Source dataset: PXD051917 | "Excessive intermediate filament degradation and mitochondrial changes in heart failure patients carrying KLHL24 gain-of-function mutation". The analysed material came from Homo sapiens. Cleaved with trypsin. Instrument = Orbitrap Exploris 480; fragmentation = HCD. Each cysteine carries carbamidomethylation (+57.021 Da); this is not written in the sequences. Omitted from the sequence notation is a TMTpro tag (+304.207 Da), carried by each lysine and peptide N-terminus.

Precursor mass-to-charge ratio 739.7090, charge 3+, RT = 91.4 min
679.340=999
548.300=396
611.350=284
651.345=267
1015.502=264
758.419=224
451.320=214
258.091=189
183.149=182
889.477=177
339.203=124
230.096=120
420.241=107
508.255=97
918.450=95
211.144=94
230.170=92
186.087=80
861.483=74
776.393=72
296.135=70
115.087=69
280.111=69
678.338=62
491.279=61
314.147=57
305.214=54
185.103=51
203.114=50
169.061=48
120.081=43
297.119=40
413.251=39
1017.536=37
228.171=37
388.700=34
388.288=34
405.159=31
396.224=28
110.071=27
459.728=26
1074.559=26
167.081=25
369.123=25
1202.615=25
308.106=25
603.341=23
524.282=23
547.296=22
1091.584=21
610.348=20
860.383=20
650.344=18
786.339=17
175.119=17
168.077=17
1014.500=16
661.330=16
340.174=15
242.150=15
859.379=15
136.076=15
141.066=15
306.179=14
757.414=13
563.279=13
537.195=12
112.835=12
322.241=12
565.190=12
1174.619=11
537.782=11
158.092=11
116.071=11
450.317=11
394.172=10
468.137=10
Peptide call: DAGMPIQGQPCFCK
Conf.: very high
Next best: n/a
Calculated monoisotopic mass: 2216.1037 Da
Intensity explained: 81%
Cleavages seen: 13 of 13
Observed mass: 2216.105 Da
Order taken from the database: none
Annotated peaks:
- 451.320: y1
- 611.350: y2
- 306.179: y2++
- 758.419: y3
- 918.450: y4
- 459.728: y4++
- 1015.502: y5
- 508.255: y5++
- 420.241: b1
- 491.279: b2
- 548.300: b3
- 679.340: b4
- 776.393: b5
- 889.477: b6
- 1017.536: b7
- 1074.559: b8
- 1202.615: b9
- 661.330: b4-H2O
- 651.345: a4
- 861.483: a6
- 1174.619: a9
- 158.092: int. QG-CO
- 183.149: int. PI-CO
- 186.087: int. QG
- 211.144: int. PI
- 230.096: int. PC-CO
- 242.150: int. IQ
- 258.091: int. PC
- 280.111: int. CF-CO
- 308.106: int. CF
- 314.147: int. QGQ
- 339.203: int. PIQ
- 396.224: int. PIQG
- 405.159: int. PCF
- 468.137: int. CFC
- 524.282: int. PIQGQ
- 565.190: int. PCFC
- 120.081: Imm-F
- 305.214: whole tag